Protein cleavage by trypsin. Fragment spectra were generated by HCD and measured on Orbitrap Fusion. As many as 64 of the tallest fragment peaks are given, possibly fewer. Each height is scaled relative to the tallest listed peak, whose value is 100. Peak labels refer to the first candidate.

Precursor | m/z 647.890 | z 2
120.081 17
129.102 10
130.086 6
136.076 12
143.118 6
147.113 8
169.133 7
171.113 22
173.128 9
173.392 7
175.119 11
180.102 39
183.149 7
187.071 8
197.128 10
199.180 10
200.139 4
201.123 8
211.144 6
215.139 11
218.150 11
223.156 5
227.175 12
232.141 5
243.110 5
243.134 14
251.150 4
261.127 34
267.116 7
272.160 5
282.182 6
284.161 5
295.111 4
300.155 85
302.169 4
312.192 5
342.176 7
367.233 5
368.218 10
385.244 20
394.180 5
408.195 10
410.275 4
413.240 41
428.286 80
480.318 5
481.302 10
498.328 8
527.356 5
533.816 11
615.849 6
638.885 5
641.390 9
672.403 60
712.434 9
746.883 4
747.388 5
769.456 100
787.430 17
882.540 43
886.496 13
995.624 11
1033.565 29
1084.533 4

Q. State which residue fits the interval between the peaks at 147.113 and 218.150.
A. The peaks are 71.037 apart, matching alanine (A) with residue mass 71.037.

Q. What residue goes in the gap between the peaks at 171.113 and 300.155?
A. They sit 129.042 apart, and that matches glutamate (E) (residue mass 129.043).

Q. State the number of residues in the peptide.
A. Its length is 13 residues.

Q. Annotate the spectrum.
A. 147.113 y1 | 218.150 y2 | 428.286 y4 | 527.356 y5 | 712.434 y7 | 769.456 y8 | 882.540 y9 | 995.624 y10 | 171.113 b2 | 300.155 b3 | 413.240 b4 | 129.102 y1-18 | 130.086 y1-17 | 200.139 y2-18 | 201.123 y2-17 | 410.275 y4-18 | 143.118 a2 | 272.160 a3 | 385.244 a4 | 638.885 prec-18^2+ | 169.133 internal VP-28 | 183.149 internal PL-28 | 187.071 internal GE | 197.128 internal VP | 199.180 internal LL-28 | 211.144 internal PL | 215.139 internal EL-28 | 227.175 internal LL | 243.110 internal GAN | 243.134 internal EL | 282.182 internal PLA | 342.176 internal GANV

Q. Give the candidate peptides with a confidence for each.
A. {"LGELLGANVPLAK": "99%"}

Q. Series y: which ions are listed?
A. y1, y2, y4, y5, y7, y8, y9 and y10.

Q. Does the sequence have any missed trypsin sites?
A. Missed sites: 0.

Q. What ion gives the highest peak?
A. At m/z 769.456: y8, corresponding to the last 8 residues (GANVPLAK), charge 1+.

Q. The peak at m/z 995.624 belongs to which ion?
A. m/z 995.624 is due to y10, that is, the last 10 residues (LLGANVPLAK), charge 1+.